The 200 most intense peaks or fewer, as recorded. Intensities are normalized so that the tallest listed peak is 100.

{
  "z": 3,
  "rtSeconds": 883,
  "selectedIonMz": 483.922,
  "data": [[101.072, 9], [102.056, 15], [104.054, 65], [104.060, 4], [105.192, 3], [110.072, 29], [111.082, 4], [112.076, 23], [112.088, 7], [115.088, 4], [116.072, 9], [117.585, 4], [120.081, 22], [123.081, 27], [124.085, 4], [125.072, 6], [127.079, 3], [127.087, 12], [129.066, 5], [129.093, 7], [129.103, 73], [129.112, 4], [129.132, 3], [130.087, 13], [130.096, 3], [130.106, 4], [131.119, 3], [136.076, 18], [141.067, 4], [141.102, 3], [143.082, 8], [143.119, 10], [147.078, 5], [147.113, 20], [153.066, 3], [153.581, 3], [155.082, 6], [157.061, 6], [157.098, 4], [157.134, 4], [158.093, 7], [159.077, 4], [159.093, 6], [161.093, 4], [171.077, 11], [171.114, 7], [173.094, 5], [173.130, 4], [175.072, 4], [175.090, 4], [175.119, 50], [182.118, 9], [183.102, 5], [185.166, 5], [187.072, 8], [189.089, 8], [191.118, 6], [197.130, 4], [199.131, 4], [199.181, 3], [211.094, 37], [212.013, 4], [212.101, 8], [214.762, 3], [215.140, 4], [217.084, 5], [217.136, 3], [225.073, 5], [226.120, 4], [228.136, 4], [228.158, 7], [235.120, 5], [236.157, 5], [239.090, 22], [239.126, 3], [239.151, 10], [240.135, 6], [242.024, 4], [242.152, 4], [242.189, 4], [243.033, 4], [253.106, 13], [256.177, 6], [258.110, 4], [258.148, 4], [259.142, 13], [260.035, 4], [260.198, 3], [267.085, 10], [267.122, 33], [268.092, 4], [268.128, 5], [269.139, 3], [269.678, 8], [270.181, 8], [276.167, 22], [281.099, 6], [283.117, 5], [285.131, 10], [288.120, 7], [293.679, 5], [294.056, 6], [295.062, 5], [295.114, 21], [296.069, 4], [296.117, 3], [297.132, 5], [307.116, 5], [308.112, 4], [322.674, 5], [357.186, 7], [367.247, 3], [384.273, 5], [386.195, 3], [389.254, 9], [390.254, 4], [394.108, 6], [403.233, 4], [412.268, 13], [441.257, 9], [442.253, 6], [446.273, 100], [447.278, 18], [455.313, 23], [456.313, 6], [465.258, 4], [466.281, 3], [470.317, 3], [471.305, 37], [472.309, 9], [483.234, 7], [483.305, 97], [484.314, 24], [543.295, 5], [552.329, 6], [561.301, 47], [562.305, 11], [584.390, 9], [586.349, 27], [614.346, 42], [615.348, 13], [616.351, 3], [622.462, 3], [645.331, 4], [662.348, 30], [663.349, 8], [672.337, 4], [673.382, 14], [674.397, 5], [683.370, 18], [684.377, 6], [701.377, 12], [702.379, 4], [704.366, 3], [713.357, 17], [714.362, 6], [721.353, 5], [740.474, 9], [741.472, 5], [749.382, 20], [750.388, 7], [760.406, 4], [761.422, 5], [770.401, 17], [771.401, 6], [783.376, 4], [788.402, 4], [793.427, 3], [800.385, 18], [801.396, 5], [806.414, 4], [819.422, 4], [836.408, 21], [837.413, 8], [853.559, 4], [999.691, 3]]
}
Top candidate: VRGVAMSSTDGLTR, 99%
PTMs: none
Chemical formula: C58H104N20O21S
Calculated monoisotopic mass: 1448.7406 Da
Cleavages seen: 10 of 13
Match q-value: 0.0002
Source protein: ATP synthase subunit beta (atpD, A0A0K2G7Z8)
Location: 60-73
Organism: Nitrospira moscoviensis
Measured neutral mass: 1448.744 Da
Identified fragments:
104.054: M immonium
112.088: R-NH3 immonium
120.081: b2-NH3^2+
158.093: y1-NH3
175.119: y1
228.136: GVA internal
239.151: b2-NH3
256.177: b2
259.142: y2-NH3
276.167: y2
322.674: y6-H2O^2+
384.273: a4
386.195: b8-NH3^2+
389.254: y3
390.254: y3 13C
412.268: b4
446.273: y4
447.278: y4 13C
466.281: b5-NH3
543.295: y5-H2O
561.301: y5
562.305: y5 13C
586.349: a6
614.346: b6
615.348: b6 13C
616.351: b6 13C2
662.348: y6
663.349: y6 13C
673.382: a7
683.370: b7-H2O
684.377: b7-H2O 13C
701.377: b7
702.379: b7 13C
749.382: y7
750.388: y7 13C
770.401: b8-H2O
771.401: b8-H2O 13C
788.402: b8
836.408: y8
837.413: y8 13C

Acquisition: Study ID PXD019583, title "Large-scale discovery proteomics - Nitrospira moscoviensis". The sample was sourced from Nitrospira moscoviensis. Conditions of this sample: strain: M-1; genome: NZ_CP011801.1; material: cells; medium: NOB mineral salts medium with nitrite; setting: membrane bioreactor, steady state; extract: membrane protein fraction (DDM solubilised). Proteolysis was carried out with trypsin. Instrument for these spectra: Q Exactive.